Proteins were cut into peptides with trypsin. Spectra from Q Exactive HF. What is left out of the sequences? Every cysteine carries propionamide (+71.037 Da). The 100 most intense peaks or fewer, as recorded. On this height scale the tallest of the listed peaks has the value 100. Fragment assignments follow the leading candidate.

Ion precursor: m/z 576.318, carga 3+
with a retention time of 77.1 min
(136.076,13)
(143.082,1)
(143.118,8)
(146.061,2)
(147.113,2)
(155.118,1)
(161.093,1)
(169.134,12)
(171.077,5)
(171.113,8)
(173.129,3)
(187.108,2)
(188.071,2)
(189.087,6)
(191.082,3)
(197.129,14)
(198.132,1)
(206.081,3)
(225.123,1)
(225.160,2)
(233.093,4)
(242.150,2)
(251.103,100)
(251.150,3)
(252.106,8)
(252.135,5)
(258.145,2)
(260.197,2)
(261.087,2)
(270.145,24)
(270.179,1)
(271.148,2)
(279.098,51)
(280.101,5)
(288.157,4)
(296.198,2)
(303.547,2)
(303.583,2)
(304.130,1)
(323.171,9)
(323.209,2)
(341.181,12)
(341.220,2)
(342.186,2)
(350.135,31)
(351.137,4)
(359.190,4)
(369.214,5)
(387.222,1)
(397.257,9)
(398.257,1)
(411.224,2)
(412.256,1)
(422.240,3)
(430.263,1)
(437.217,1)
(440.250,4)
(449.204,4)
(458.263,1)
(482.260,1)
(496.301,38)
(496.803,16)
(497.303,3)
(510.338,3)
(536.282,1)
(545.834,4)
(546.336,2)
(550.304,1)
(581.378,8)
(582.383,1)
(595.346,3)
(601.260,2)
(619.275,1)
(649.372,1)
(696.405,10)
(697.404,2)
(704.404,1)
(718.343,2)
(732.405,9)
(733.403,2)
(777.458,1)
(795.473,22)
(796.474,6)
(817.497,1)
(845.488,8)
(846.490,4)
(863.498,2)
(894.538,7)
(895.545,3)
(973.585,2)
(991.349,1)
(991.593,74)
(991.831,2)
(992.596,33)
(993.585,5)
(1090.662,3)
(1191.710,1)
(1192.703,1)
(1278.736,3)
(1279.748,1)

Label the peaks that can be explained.
Y immonium = 136.076, AV-CO internal = 143.118, y1 = 147.113, ST-CO internal = 161.093, VP-CO internal = 169.134, ST-H2O internal = 171.077, AV internal = 171.113, VS internal = 187.108, ST internal = 189.087, VP internal = 197.129, VP internal isotope = 198.132, a2 = 251.103, LH internal = 251.150, a2 isotope = 252.106, AVS internal = 258.145, y2 = 260.197, b2-H2O = 261.087, VST-H2O internal = 270.145, VST-H2O internal isotope = 271.148, b2 = 279.098, b2 isotope = 280.101, VST internal = 288.157, VPV internal = 296.198, b3 = 350.135, b3 isotope = 351.137, AVST internal = 359.190, VSTV internal = 387.222, y3 = 397.257, y3 isotope = 398.257, PVVD internal = 411.224, DALH internal = 437.217, b4 = 449.204, PVVDA internal = 482.260, y9^2 = 496.301, y9^2 isotope = 496.803, y9^2 2nd isotope = 497.303, y4 = 510.338, y10^2 = 545.834, y10^2 isotope = 546.336, y5 = 581.378, y5 isotope = 582.383, PVVDAL internal = 595.346, b6-H2O = 619.275, y6 = 696.405, y6 isotope = 697.404, b7-H2O = 718.343, y7-H2O = 777.458, y7 = 795.473, y7 isotope = 796.474, y8 = 894.538, y8 isotope = 895.545, y9-H2O = 973.585, y9 = 991.593, y9 isotope = 992.596, y10 = 1090.662, y11 = 1191.710, y12 = 1278.736, y12 isotope = 1279.748

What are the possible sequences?
* DYAVSTVPVVDALHLK (99%)

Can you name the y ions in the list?
y1, y2, y3, y4, y5, y6, y7, y8, y9, y10, y11 and y12.

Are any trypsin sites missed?
There are none.